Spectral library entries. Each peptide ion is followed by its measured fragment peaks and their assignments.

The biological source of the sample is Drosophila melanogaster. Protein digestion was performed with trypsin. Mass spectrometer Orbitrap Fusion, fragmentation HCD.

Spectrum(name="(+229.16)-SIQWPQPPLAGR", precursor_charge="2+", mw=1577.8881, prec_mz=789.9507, MZ=np.array([110.071, 113.253, 123.024, 136.075, 151.215, 175.119, 194.662, 212.684, 227.958, 230.170, 230.884, 244.093, 264.242, 301.562, 317.202, 325.486, 329.239, 376.275, 384.669, 390.200, 402.290, 416.262, 430.286, 462.707, 518.259, 523.344, 550.335, 555.080, 558.345, 593.341, 610.366, 635.326, 637.385, 656.105, 681.325, 691.421, 744.424, 759.875, 795.365, 820.485, 835.477, 837.504, 896.413, 924.408, 969.533, 1003.547, 1021.552, 1037.492, 1149.618, 1391.518, 1417.693, 1420.783, 1423.775, 1442.854, 1491.678, 1555.565]), ab=np.array([100, 8, 11, 19, 8, 12, 7, 8, 31, 84, 8, 10, 7, 7, 23, 8, 13, 36, 11, 16, 8, 8, 27, 18, 19, 17, 8, 8, 31, 14, 18, 8, 18, 8, 17, 9, 25, 9, 25, 8, 38, 28, 13, 70, 11, 13, 10, 29, 10, 10, 9, 28, 19, 9, 10, 12]), assignment=["", "", "", "", "", "y1", "", "", "", "cleaved tag", "", "", "", "", "b1", "", "", "", "", "", "a2", "y4", "b2", "", "", "", "", "", "b3", "y6-NH3", "y6", "", "", "", "", "", "b4", "", "", "", "y8", "", "", "", "b6", "", "y9", "", "y10", "", "", "", "", "", "", ""])
Confidence: 99%